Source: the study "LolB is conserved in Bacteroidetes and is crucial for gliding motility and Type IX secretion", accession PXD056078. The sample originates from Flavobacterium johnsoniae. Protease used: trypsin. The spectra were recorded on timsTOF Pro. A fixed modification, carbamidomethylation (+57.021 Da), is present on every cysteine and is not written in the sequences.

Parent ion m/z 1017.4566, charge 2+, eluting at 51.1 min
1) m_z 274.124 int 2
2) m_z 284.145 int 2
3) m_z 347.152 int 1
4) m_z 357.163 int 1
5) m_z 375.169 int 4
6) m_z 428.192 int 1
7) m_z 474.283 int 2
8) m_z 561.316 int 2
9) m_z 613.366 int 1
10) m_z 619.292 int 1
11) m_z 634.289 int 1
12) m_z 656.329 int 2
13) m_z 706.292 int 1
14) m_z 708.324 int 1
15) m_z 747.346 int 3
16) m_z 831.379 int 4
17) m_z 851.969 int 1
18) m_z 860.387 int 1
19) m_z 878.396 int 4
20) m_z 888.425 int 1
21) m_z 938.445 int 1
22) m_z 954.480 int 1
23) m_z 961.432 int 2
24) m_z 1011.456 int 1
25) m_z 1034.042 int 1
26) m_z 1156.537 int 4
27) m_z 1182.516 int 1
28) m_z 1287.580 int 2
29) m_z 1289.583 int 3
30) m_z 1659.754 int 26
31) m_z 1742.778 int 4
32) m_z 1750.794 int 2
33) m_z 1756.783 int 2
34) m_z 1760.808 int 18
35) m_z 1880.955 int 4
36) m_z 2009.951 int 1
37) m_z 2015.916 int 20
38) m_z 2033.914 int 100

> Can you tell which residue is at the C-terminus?
It is arginine (R).

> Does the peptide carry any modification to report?
No.

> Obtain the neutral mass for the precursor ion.
2032.899 Da, which is the difference m/z − 1.00728 multiplied by 2.

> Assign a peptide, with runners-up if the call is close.
ICTPFQMSDTYESWLR
Conf.: 0.99
Not ruled out: none

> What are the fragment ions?
ion	m/z
b2	274.124
b3-18	357.163
b3	375.169
y3	474.283
y4	561.316
b5	619.292
PFQMSD internal	706.292
y11(2+)	708.324
b6	747.346
b7-18	860.387
b7	878.396
y7	954.480
y9	1156.537
y10	1287.580
y13	1659.754
y14-18	1742.778
y14	1760.808
prec	2033.914

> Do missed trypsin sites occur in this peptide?
None.

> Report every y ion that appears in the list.
y3, y4, y7, y9, y10, y11, y13 and y14.

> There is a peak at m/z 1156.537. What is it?
m/z 1156.537 represents y9, namely the last 9 residues (SDTYESWLR), charge 1+.